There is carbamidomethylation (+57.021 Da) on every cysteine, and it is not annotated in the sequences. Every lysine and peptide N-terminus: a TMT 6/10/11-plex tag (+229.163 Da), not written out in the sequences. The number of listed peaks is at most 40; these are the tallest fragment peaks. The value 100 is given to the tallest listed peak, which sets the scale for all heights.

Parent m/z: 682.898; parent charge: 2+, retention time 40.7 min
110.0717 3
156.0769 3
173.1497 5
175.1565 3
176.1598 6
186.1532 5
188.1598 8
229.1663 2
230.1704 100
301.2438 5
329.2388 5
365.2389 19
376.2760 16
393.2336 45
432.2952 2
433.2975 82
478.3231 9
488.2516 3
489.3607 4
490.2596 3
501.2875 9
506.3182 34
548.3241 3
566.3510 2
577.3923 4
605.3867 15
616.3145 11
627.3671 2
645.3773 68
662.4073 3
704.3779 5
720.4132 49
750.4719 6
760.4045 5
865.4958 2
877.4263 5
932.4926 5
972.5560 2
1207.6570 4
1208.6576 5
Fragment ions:
376.2760: y1
433.2975: y2
548.3241: y3
645.3773: y4
760.4045: y5
972.5560: y7
393.2336: b1
506.3182: b2
605.3867: b3
720.4132: b4
932.4926: b6
627.3671: y4-H2O
365.2389: a1
478.3231: a2
577.3923: a3
230.1704: whole tag
ID: YLVDPDGK
Posterior probability: 99%
Not ruled out: none
Modified residues: only the fixed ones | Monoisotopic mass: 1363.7753 Da | Share of listed intensity explained: 81% | Backbone bonds with an ion: 7 of 7 | Precursor neutral mass: 1363.781 Da

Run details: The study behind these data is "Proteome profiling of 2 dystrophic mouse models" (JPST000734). The specimen is from Mus musculus. Experimental condition: strain: C57BL/6 background; material: tibialis anterior muscle; health: mixed: healthy and Duchenne muscular dystrophy models; time: 80 weeks of age; multiplexed genotypes: wild type, mdx, mdx52 (3 mice each); fraction: IEF fraction 30. The digesting enzyme was trypsin. The peptide ions were fragmented by HCD; the mass spectrometer was Q Exactive.